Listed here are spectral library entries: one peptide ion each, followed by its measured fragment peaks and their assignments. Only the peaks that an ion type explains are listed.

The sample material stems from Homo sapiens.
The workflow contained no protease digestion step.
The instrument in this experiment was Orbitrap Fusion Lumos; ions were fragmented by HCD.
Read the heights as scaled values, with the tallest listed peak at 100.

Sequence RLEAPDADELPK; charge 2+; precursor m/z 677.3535
129.102[52.2] (y1-H2O)
130.086[4.1] (y1-NH3)
147.113[11.1] (y1)
187.071[3.7] (int. DA)
226.155[17.0] (y2-H2O)
244.165[92.5] (y2)
357.251[8.3] (y3)
399.236[4.0] (b3)
470.273[5.5] (b4)
486.292[5.7] (y4)
655.327[4.8] (y6-NH3)
668.839[7.3] (precursor-NH3 2+)
682.352[19.1] (b6)
753.382[4.8] (b7)
851.392[3.5] (b8-NH3)
868.415[39.8] (b8)
884.434[4.8] (y8)
955.466[6.4] (y9)
969.459[8.4] (a9)
997.458[74.3] (b9)
1082.548[31.3] (a10)
1093.523[3.4] (b10-NH3)
1110.542[100.0] (b10)
Certainty: 99%

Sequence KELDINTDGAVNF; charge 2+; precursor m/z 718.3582
120.081[35.8] (Imm-F)
166.087[16.5] (y1)
188.103[3.3] (int. NT-CO)
214.118[19.2] (int. VN)
216.098[4.7] (int. NT)
217.082[3.7] (int. TD)
228.134[6.8] (int. IN)
229.118[5.8] (int. LD)
240.134[6.3] (b2-H2O)
243.134[3.2] (int. EL)
244.093[5.0] (int. DGA)
262.118[5.6] (y2-H2O)
263.103[42.1] (y2-NH3)
280.129[40.8] (y2)
343.162[4.9] (int. DIN)
362.172[4.3] (y3-NH3)
371.230[5.0] (b3)
379.198[3.4] (y3)
468.244[4.3] (b4-H2O)
484.739[4.6] (b9-H2O 2+)
486.258[11.1] (b4)
493.744[7.1] (b9 2+)
520.259[4.2] (b10-H2O 2+)
529.261[4.8] (b10 2+)
571.348[3.4] (a5)
599.339[23.9] (b5)
696.358[4.7] (b6-NH3)
709.351[3.5] (precursor-H2O 2+)
713.382[13.6] (b6)
796.419[4.2] (b7-H2O)
814.433[5.7] (b7)
911.440[4.5] (b8-H2O)
929.456[19.3] (b8)
969.459[3.8] (b9-NH3)
986.479[26.6] (b9)
1029.516[7.7] (a10)
1039.508[12.4] (b10-H2O)
1040.498[13.3] (b10-NH3)
1057.516[100.0] (b10)
1128.594[9.6] (a11)
1138.581[11.0] (b11-H2O)
1139.566[8.0] (b11-NH3)
1156.584[59.4] (b11)
1270.627[8.7] (b12)
Certainty: 99%

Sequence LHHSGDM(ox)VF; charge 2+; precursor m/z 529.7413
110.071[23.6] (Imm-H)
120.081[40.6] (Imm-F)
166.087[62.8] (y1)
229.118[5.9] (b4-H2O 2+)
251.151[11.5] (b2)
265.154[11.4] (y2)
324.148[16.3] (b6 2+)
388.208[6.6] (b3)
388.661[15.6] (b7-H2O 2+)
397.667[100.0] (b7 2+)
447.201[19.3] (b8 2+)
629.282[7.5] (b6-H2O)
647.289[26.1] (b6)
730.329[23.3] (b7-CH4SO)
776.316[10.1] (b7-H2O)
794.325[64.3] (b7)
893.394[23.7] (b8)
Certainty: 98%

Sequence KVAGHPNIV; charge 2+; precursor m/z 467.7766
110.071[13.9] (Imm-H)
211.144[5.9] (b2-NH3)
228.134[5.7] (int. VAG)
231.170[9.5] (y2)
266.125[17.2] (int. AGH)
325.187[25.5] (int. PNI)
344.182[35.8] (b7-NH3 2+)
352.695[100.0] (b7 2+)
365.192[18.7] (int. VAGH)
400.724[6.1] (b8-NH3 2+)
409.238[23.4] (b8 2+)
425.240[6.2] (y4-NH3)
442.266[35.2] (y4)
459.267[11.9] (precursor-NH3 2+)
465.294[10.0] (a5)
475.278[5.7] (b5-H2O)
476.262[8.3] (b5-NH3)
493.288[47.4] (b5)
579.326[5.0] (y5)
636.348[7.1] (y6)
687.358[5.9] (b7-NH3)
690.358[10.2] (y7-NH3)
704.383[22.8] (b7)
707.383[47.9] (y7)
806.451[36.3] (y8)
817.470[6.0] (b8)
Certainty: 99%

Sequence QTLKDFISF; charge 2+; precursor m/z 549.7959
120.081[42.3] (Imm-F)
166.086[70.5] (y1)
173.129[5.1] (int. IS-CO)
187.144[5.1] (int. TL-CO)
201.123[6.8] (int. IS)
212.102[6.4] (b2-H2O)
213.087[3.4] (b2-NH3)
215.139[5.0] (int. TL)
230.113[4.9] (b2)
233.165[6.0] (int. FI-CO)
235.108[13.1] (y2-H2O)
242.186[3.7] (int. LK)
253.118[100.0] (y2)
261.160[2.9] (int. FI)
263.103[4.8] (int. DF)
325.187[5.6] (b3-H2O)
343.198[2.9] (b3)
376.187[6.9] (int. DFI)
414.734[4.9] (b7-H2O 2+)
453.282[2.9] (b4-H2O)
454.264[4.0] (b4-NH3)
458.251[7.2] (b8-H2O 2+)
463.219[3.1] (int. DFIS)
504.282[11.6] (int. LKDF)
540.791[36.7] (precursor-H2O 2+)
568.308[6.7] (b5-H2O)
569.292[17.5] (b5-NH3)
715.378[13.3] (b6-H2O)
716.363[35.2] (b6-NH3)
733.387[14.1] (b6)
738.380[9.5] (y6-H2O)
756.392[7.1] (y6)
818.476[3.3] (a7)
828.463[23.7] (b7-H2O)
829.451[26.8] (b7-NH3)
846.472[9.8] (b7)
869.479[8.2] (y7)
915.494[7.0] (b8-H2O)
933.510[6.1] (b8)
970.524[4.1] (y8)
Certainty: 99%

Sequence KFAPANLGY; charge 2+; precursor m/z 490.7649
120.081[18.5] (Imm-F)
136.076[54.9] (Imm-Y)
182.081[100.0] (y1)
239.103[25.8] (y2)
240.134[3.8] (int. APA)
347.208[10.7] (b3)
352.185[3.9] (y3)
396.225[11.0] (int. PANL)
453.246[4.8] (int. PANLG)
515.300[7.8] (b5)
612.316[10.8] (b6-NH3)
629.341[39.2] (b6)
634.319[11.5] (y6)
725.402[5.7] (b7-NH3)
742.425[15.3] (b7)
799.446[13.0] (b8)
Certainty: 99%